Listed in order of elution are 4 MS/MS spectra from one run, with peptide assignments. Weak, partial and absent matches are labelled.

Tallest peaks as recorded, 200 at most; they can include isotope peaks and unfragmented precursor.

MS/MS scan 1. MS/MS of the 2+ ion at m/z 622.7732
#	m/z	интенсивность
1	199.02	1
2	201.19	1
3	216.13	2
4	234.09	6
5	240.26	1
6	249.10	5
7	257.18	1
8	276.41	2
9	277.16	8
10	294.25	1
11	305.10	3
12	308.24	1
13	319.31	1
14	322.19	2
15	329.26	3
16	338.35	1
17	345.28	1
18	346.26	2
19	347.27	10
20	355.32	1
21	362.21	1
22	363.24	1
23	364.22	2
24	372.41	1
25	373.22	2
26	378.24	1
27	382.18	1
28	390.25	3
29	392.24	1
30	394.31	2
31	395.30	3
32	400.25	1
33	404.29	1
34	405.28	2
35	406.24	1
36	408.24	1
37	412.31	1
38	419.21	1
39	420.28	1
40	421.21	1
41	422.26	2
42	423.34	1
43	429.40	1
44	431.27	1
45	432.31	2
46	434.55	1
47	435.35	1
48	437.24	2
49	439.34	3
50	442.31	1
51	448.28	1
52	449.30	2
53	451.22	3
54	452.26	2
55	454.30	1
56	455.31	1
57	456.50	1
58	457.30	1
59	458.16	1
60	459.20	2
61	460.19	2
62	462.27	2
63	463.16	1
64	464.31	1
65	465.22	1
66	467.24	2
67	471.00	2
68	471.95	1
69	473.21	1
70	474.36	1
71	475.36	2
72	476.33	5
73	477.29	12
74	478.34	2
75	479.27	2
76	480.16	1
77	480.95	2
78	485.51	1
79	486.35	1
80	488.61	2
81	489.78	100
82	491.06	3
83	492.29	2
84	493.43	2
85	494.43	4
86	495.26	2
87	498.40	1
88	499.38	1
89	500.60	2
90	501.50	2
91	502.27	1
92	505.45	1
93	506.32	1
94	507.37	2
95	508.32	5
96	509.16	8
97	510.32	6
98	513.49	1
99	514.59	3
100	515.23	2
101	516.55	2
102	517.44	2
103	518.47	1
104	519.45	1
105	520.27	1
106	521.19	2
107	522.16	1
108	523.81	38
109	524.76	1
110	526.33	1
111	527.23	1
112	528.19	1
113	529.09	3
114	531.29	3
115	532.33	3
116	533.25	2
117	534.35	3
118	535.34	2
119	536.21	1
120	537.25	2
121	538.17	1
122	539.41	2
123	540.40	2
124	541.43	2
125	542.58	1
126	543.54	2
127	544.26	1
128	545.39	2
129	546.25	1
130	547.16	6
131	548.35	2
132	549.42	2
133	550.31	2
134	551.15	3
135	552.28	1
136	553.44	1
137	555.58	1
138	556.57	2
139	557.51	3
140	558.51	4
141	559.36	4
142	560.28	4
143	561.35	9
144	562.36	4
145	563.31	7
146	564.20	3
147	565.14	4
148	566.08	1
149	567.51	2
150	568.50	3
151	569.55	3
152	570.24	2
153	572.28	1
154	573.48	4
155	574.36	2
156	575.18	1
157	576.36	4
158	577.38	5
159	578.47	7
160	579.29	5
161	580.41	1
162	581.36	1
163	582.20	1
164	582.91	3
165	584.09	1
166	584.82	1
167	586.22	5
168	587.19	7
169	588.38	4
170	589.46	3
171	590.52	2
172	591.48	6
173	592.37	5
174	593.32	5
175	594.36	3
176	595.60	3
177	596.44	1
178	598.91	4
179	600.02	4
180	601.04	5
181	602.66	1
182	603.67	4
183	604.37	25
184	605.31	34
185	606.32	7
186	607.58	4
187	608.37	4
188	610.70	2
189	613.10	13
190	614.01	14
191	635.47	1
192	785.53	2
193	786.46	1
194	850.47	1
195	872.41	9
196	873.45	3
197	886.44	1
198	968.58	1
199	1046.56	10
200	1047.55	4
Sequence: VVC(+71.04)SC(+57.02)TEGYR
Probability correct: 35%
Identified fragments:
523.81: y8²⁺
614.01: prec-H2O²⁺
1046.56: y8
872.41: y7
1047.55: y8 13C
395.30: y3
873.45: y7 13C
373.22: b3

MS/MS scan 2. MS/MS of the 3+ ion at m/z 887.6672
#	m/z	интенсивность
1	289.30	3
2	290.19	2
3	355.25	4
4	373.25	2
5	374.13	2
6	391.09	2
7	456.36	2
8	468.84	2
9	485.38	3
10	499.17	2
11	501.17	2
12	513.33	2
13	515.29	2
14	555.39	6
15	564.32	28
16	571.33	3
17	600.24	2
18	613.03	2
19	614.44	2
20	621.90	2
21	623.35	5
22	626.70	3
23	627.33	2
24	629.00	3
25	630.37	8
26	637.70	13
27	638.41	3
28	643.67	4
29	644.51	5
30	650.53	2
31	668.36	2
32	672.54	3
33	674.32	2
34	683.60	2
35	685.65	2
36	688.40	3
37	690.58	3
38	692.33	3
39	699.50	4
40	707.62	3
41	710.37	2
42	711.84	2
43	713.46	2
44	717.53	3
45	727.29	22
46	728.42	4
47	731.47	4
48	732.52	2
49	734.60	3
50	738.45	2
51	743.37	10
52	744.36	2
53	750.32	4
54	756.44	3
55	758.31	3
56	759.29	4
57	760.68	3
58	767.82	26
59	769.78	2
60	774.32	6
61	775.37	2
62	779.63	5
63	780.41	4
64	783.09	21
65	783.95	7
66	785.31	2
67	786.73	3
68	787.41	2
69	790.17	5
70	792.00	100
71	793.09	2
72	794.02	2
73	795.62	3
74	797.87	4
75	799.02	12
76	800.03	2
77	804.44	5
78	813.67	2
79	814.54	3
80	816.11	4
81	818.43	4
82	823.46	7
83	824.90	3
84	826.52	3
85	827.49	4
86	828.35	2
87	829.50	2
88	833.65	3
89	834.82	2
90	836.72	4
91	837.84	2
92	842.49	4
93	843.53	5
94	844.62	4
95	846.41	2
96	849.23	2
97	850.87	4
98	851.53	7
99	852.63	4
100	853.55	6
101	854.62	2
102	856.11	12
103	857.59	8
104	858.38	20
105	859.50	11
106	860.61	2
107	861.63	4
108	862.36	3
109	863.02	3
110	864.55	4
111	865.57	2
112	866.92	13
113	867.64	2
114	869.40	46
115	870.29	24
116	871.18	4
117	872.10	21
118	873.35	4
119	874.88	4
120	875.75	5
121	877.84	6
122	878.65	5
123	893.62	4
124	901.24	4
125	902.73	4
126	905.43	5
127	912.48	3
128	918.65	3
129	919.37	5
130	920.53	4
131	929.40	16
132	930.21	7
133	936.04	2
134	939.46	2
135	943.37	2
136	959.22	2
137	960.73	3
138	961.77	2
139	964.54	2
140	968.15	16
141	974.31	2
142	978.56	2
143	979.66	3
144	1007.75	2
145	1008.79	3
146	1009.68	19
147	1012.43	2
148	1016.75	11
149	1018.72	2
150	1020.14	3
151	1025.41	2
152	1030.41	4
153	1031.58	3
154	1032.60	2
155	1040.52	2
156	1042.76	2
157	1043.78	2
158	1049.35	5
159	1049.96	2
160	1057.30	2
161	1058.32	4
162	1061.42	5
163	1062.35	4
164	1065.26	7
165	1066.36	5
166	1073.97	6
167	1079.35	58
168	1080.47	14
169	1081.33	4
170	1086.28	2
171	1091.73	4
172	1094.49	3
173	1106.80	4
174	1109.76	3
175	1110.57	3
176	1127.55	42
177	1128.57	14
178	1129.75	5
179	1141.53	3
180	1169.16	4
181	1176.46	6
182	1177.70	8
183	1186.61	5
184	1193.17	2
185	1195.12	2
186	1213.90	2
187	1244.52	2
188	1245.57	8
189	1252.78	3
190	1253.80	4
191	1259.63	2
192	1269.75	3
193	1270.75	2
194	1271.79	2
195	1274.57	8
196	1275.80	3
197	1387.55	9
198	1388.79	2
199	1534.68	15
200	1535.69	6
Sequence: unidentified

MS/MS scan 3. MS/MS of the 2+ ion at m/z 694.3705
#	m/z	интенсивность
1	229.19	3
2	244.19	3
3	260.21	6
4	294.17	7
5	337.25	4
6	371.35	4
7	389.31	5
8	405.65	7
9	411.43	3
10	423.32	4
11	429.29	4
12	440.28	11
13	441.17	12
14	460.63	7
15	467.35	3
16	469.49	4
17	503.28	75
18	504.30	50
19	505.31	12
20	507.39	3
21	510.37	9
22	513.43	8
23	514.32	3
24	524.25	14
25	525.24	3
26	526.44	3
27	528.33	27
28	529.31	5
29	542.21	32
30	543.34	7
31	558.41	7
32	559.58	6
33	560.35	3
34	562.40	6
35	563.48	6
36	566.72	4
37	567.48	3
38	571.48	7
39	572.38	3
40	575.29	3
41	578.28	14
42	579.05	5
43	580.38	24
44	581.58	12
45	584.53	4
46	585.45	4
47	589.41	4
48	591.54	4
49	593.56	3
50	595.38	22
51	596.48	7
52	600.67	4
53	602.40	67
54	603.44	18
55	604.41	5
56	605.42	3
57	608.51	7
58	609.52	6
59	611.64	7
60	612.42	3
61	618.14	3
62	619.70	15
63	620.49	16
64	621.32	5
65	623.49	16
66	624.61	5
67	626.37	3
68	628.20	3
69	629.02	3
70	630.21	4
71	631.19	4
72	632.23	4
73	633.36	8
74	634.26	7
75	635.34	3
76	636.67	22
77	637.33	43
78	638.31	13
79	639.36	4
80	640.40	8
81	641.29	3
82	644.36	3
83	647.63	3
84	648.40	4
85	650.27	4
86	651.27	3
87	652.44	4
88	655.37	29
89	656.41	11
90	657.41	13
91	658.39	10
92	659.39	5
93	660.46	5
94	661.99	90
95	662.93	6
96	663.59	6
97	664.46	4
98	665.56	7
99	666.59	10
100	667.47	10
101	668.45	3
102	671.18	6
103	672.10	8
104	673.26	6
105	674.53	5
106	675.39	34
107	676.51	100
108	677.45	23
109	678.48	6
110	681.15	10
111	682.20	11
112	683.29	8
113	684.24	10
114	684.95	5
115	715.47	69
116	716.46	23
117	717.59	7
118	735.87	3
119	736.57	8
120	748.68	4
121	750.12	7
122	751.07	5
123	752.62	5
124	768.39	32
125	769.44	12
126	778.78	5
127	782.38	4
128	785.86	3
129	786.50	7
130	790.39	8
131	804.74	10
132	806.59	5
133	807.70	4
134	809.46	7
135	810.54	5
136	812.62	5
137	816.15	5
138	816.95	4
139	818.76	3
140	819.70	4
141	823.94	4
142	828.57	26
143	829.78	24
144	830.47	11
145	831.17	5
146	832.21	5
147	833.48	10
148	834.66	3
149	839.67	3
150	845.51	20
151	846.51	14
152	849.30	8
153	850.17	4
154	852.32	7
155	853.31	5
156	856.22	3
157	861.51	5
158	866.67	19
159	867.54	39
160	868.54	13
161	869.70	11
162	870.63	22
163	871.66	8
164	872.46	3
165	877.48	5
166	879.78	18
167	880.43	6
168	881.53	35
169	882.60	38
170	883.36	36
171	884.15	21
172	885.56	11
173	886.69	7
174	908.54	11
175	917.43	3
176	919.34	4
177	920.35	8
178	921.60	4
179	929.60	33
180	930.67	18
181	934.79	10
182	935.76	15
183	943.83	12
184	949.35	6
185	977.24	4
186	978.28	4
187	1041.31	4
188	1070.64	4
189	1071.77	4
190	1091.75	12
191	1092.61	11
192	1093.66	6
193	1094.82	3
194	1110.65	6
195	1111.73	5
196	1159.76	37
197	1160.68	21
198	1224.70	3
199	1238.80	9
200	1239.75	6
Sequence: EVN(+0.98)DTLLVNELK
Probability correct: 95%
Precursor mass error: +1.6 ppm
Share of listed intensity explained: 28%
Bond coverage: 8 of 11
Protein match: Periostin (POSTN, Q15063)
Residues whose order the peaks leave open: E1-V2, N3-D4, L11-K12
Identified fragments:
503.28: y4
715.47: y6
602.40: y5
867.54: b8-H2O
1159.76: y10
929.60: y8
768.39: b7-H2O
542.21: b5-H2O
655.37: b6-H2O
828.57: y7
580.38: y10²⁺
716.46: y6 13C
1160.68: y10 13C
930.67: y8 13C
603.44: y5 13C
868.54: b8-H2O 13C
441.17: b4-H2O
656.41: b6-H2O 13C
885.56: b8
886.69: b8 13C
786.50: b7
260.21: y2
389.31: y3
229.19: b2

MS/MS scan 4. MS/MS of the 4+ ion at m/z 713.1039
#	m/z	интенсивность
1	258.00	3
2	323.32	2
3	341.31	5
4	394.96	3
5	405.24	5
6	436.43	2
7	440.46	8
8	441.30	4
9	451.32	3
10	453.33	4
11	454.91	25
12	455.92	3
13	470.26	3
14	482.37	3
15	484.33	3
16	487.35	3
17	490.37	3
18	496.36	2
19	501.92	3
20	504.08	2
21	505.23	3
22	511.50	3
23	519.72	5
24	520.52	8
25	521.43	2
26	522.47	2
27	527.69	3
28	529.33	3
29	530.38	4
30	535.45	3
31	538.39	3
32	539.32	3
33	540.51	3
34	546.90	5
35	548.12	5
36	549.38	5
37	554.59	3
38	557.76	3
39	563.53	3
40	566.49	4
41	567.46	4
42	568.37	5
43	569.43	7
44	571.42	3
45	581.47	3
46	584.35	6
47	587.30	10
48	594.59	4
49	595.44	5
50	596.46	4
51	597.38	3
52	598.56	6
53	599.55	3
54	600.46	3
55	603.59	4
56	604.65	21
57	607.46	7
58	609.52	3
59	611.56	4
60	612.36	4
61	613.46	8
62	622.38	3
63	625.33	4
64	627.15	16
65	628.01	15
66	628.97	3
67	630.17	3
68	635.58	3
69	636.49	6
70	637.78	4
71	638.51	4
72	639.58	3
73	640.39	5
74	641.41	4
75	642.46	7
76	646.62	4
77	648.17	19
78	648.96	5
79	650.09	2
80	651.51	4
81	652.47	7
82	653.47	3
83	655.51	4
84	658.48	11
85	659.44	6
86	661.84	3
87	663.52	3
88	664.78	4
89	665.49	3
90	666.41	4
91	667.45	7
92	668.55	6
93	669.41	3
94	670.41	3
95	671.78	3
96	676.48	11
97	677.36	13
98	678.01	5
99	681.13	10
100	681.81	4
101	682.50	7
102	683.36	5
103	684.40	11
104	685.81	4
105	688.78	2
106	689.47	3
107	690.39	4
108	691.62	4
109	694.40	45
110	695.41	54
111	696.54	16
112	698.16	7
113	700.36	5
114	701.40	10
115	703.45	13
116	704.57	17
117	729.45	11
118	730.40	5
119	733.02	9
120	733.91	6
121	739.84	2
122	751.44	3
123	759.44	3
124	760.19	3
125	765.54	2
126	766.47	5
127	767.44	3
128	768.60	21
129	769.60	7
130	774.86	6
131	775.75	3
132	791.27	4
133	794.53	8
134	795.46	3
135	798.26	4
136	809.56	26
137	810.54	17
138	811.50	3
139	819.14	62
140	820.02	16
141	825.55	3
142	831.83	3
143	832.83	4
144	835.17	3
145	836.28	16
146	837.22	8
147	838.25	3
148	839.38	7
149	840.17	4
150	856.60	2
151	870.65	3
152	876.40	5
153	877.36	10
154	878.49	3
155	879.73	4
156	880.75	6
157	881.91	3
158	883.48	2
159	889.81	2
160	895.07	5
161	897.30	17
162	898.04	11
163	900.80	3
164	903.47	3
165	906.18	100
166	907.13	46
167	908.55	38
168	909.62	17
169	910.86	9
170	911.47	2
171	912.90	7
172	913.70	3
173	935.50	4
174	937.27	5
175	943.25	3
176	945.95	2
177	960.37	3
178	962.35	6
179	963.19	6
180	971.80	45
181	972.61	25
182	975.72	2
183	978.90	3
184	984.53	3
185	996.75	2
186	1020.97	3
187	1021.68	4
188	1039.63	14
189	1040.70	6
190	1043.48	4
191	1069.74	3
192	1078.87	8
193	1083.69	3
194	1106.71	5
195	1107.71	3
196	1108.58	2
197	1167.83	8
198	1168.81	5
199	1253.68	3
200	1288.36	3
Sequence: N(+0.98)VTHGVSNSAAKFAGTLSDGLGKTMDNR
Probability correct: 55%
Other possibilities: NVTHGVSN(+0.98)SAAKFAGTLSDGLGKTMDNR (confidence 25%); NVTHGVSNSAAKFAGTLSDGLGKTMDNR with an M+1 precursor (confidence 5%)
Protein match: Intermembrane lipid transfer protein VPS13D (VPS13D, Q5THJ4)
Identified fragments under the best match:
906.18: y17²⁺
768.60: y15²⁺
604.65: y17³⁺
704.57: y13²⁺
897.30: y17-H2O²⁺ or b9
1039.63: b11
677.36: b21³⁺
684.40: b14-H2O²⁺
681.13: y20³⁺
733.02: y14²⁺
636.49: y5
1040.70: b11 13C
1106.71: y10
453.33: b4
535.45: y4
609.52: b6

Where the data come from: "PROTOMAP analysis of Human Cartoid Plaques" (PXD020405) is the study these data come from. The sample analysed here came from Homo sapiens. The sample: material: carotid atherosclerotic plaque tissue; clinical group: carotid atherosclerosis; method: SDS-PAGE in-gel tryptic digest, label-free LC-MS/MS; fraction: gel band 8. The peptides result from digestion with trypsin. Fragmentation: CID. Fragment m/z values are accurate only to about 0.5.